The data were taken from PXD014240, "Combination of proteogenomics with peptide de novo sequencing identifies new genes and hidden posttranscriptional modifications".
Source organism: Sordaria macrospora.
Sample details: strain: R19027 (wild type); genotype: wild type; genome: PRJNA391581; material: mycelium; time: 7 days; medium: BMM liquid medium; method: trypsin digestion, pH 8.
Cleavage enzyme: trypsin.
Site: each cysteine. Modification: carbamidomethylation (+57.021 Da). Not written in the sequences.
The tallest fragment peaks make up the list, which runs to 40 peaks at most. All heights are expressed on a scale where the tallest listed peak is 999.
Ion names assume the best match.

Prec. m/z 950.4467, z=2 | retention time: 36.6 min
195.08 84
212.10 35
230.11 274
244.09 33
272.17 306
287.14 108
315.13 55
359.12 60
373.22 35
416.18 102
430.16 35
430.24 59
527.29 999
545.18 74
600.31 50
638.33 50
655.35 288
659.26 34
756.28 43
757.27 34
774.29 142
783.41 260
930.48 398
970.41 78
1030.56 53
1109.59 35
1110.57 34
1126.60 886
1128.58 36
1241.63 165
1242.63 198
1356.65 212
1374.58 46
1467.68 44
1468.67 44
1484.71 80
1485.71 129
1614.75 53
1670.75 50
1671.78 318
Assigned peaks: 212.10 is b2-H2O+ | 230.11 is b2+ | 244.09 is internal QD | 272.17 is y2+ | 287.14 is b3+ | 315.13 is internal QGE | 359.12 is internal QDD | 373.22 is y3+ | 416.18 is b4+ | 430.16 is internal GEQD | 430.24 is y4+ | 527.29 is y5+ | 600.31 is internal PVFQQ | 638.33 is y6-NH3+ | 655.35 is y6+ | 659.26 is b6+ | 756.28 is b7-H2O+ | 757.27 is b7-NH3+ | 774.29 is b7+ | 783.41 is y7+ | 930.48 is y8+ | 970.41 is b9+ | 1126.60 is y10+ | 1241.63 is y11+ | 1242.63 is y11+ isotope | 1356.65 is y12+ | 1467.68 is y13-NH3+ | 1468.67 is y13-NH3+ isotope | 1484.71 is y13+ | 1485.71 is y13+ isotope
Shortlist: {"TQGEQDDPVFQQPGTPR": "99%"}
Modifications: none | Calculated monoisotopic mass: 1898.8759 Da | Precursor error: +1.6 ppm | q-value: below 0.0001 | Protein: CNH domain-containing protein (SMACR_04462, A0A8S9A021) | Taxon: Sordaria macrospora | Residues whose order the peaks leave open: T1-Q2, P8-V9, P16-R17